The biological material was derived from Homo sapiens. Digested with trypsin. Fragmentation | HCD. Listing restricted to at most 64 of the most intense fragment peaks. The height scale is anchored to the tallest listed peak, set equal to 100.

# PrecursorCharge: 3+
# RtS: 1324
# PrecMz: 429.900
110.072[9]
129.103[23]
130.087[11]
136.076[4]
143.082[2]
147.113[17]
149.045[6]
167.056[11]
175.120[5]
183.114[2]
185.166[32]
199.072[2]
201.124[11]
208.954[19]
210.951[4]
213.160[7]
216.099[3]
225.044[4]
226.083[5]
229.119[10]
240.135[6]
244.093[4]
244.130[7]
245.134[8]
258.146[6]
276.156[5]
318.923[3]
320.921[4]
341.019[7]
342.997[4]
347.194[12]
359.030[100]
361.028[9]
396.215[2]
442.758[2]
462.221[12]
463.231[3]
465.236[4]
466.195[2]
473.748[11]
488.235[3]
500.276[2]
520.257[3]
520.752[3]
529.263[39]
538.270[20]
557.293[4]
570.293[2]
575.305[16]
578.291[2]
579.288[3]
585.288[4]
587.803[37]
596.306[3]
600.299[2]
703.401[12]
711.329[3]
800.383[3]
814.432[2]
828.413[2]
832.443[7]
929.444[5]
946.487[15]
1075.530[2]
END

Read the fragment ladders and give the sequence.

Precursor m/z 429.900, charge 3+, neutral mass 1286.678 Da.

y ions: C-terminus first, starting mass water plus a proton (19.018):
y1 147.113: +128.095 = K
y2 276.156: +129.043 = E
y3 347.194: +71.038 = A
y4 462.221: +115.027 = a gap consistent with D
y5 575.305: +113.084 = L/I
y6 703.401: +128.096 = K
y7 832.443: +129.042 = E
y8 946.487: +114.044 = N
y9 1075.530: +129.043 = E
Step from the last y ion to MH+: 212.16 = a gap that fits L/I + V (order open)

b fragments, read from the N-terminus, starting with one proton (1.007):
b2 213.160: +212.153 = a gap that fits L/I + V (order open)
b 585.288: +372.128 = an unassigned stretch

So far the sequence reads [gap 212.153]ENEKL[gap 115.027]AEK, with masses in place of the unread parts. Any L could be I.

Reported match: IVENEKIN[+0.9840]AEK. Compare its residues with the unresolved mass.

212.153: IV, 212.152 by calculation
115.027: N[+0.9840], 115.027 by calculation
Calculated mass 1286.672 Da; observed 1286.678 Da.

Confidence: 99%
Peak labels: y9-H2O(2+) 529.263, y10(2+) 587.803, a2 185.166, y1-H2O 129.103, y9(2+) 538.270, y1 147.113, y5 575.305, y8 946.487, y6 703.401, y3 347.194, y4 462.221, internal VE-CO 201.124, y8(2+) 473.748, y1-NH3 130.087, internal VE 229.119, y7 832.443, b2 213.160, y2-H2O 258.146, internal EN-H2O 226.083, y2 276.156, internal EN 244.093, b5 585.288, y5-H2O 557.293, y8-NH3(2+) 465.236, y10-NH3(2+) 579.288, internal EN-CO 216.099, y7-H2O 814.432, y9 1075.530